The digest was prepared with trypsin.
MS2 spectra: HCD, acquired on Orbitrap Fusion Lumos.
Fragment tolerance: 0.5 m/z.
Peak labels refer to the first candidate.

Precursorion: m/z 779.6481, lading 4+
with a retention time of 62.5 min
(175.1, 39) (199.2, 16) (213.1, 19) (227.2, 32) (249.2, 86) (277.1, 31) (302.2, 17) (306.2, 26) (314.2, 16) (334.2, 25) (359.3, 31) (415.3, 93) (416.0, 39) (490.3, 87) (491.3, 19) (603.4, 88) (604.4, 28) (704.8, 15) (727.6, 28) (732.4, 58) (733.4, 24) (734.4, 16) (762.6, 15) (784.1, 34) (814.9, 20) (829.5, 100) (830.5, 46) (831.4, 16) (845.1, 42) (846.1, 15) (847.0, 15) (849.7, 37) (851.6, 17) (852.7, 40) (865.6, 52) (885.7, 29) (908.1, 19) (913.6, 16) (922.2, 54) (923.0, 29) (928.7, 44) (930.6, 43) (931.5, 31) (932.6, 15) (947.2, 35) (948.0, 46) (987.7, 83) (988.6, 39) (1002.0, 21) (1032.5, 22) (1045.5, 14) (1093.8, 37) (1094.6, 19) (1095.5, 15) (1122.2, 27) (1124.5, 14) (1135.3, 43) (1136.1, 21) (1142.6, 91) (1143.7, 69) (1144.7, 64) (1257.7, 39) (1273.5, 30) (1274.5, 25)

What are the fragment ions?
y1: 175.1
a2: 249.2
b2: 277.1
y5++: 302.2
y3: 359.3
y7++: 415.3
y4: 490.3
y4 isotope: 491.3
y5: 603.4
y5 isotope: 604.4
y6: 732.4
y6 isotope: 733.4
y13++: 762.6
y7: 829.5
y7 isotope: 830.5
y21+++: 847.0
b14++: 865.6
b15++: 922.2
y8: 930.6
y8 isotope: 931.5
y24+++: 947.2
b16++: 987.7
y9: 1045.5
b18++: 1093.8
y10-H2O: 1124.5
y10: 1142.6
y10 isotope: 1143.7
y11: 1273.5
y11 isotope: 1274.5

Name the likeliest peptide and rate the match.
1. LYTEAWDKDKTQIHIMPDTPEIMLAR [very strong, 99%]